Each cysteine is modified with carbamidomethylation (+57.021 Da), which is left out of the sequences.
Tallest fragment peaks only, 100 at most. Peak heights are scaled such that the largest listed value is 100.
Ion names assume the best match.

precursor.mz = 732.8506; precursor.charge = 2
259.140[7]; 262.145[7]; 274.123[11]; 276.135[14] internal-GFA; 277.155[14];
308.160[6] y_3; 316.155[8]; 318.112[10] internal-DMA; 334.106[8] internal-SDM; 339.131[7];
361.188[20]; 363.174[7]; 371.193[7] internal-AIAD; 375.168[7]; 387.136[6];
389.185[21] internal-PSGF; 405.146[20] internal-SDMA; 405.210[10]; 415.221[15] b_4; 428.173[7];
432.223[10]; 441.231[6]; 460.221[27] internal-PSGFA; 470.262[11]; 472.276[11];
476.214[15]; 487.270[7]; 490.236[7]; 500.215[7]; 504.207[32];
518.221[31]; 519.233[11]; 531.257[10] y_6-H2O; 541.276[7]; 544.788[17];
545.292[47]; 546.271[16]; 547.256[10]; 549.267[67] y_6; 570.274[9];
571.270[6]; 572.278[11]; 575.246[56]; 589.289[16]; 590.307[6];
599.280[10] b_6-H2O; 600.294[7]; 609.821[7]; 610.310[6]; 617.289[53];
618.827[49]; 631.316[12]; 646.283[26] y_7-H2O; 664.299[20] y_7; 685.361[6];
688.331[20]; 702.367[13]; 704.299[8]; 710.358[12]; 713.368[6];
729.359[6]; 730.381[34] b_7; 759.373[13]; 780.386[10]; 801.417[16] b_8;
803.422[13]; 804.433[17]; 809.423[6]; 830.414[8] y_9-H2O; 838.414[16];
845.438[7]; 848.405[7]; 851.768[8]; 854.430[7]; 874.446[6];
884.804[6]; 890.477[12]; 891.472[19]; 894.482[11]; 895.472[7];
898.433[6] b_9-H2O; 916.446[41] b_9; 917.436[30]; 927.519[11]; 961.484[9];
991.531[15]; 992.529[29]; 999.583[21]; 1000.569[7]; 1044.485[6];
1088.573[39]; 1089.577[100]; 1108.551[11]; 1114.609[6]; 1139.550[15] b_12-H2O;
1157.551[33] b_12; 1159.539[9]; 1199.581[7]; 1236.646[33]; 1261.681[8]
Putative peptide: VLSDMAIADPSGFAA, probable
Mods: none | Elemental formula: C64H101N15O22S | Theoretical neutral mass: 1463.6966 Da | Precursor mass error: -6.8 ppm | Share of listed intensity explained: 26% | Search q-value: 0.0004 | Protein match: Large ribosomal subunit protein bL20 (rplT, Q1D6E1) | Residues: 93-107 | Taxon: Myxococcus xanthus | Termini: one end was not made by the enzyme | Residues whose order the peaks leave open: V1-D4, M5-I7, P10-G12, F13-A15

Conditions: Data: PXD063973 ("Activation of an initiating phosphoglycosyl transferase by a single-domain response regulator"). Sample organism: Myxococcus xanthus DK 1622. Experimental condition: strain: DK1622 background; material: cells. Protease used: trypsin. MS instrument: Orbitrap Exploris 480 | fragmentation: HCD.